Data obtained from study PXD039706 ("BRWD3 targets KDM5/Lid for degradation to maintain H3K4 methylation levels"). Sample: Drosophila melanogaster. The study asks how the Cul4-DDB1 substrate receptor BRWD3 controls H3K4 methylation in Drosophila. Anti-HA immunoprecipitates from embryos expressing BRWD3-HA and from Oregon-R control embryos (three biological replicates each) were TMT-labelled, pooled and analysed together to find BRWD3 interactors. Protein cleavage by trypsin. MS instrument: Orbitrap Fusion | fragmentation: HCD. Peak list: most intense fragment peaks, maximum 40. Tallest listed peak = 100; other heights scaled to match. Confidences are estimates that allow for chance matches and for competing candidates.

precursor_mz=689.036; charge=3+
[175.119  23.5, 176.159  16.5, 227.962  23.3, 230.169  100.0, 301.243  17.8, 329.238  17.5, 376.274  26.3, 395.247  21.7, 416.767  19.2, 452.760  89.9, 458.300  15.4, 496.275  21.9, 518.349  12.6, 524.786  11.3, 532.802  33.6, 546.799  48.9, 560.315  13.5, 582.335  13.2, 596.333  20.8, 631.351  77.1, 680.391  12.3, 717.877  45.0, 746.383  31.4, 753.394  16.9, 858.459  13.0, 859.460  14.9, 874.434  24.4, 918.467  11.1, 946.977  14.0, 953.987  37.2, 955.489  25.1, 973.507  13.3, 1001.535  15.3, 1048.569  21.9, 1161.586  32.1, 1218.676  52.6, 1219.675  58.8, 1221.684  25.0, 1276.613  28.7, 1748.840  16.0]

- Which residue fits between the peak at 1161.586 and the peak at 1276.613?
  The observed gap, 115.027, agrees with the residue mass of aspartate (D), 115.027.

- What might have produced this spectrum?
  (tmt)-SK(tmt)DDSTVQDASQIGR
Estimated probability: 99%

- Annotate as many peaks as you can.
  cleaved tag: 230.17
b4++: 452.76
y6: 631.35
b6++: 546.80
b9++: 717.88
y11: 1161.59
y7: 746.38
y12: 1276.61
y9-H2O: 955.49
y8: 874.43
y1: 175.12
b5++: 496.28
b3++: 395.25
b7++: 596.33
b10++: 753.39
y5: 560.32
y9: 973.51

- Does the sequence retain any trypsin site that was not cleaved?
  The number of missed sites is 1: after K2.